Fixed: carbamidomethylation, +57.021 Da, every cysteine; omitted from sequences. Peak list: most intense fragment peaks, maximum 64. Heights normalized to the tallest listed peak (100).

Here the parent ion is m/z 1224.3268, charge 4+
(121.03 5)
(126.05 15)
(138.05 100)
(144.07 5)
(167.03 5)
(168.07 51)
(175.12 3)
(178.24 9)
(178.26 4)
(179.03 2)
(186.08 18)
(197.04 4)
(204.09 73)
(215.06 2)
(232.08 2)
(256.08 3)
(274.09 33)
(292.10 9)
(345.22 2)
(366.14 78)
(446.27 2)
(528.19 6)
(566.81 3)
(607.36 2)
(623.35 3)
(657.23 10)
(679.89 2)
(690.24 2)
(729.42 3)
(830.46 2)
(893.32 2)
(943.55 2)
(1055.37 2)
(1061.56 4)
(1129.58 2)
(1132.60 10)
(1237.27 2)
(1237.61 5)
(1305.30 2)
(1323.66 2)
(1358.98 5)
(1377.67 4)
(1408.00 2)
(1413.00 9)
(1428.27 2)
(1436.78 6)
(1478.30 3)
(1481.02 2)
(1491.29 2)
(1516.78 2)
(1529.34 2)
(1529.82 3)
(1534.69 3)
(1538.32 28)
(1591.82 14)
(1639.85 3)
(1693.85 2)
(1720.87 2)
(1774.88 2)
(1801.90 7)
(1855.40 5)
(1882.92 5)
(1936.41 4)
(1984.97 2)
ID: none found
Precursor neutral mass: 4893.278 Da

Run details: Taxon: Homo sapiens. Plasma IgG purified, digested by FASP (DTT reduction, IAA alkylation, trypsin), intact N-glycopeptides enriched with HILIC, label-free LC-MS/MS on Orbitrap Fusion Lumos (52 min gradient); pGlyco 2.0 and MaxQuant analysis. Conditions of this sample: material: blood plasma, purified IgG; clinical group: prostate carcinoma; extract: HILIC N-glycopeptide enrichment. The protease used was trypsin. Mass spectrometer Orbitrap Fusion Lumos, fragmentation HCD.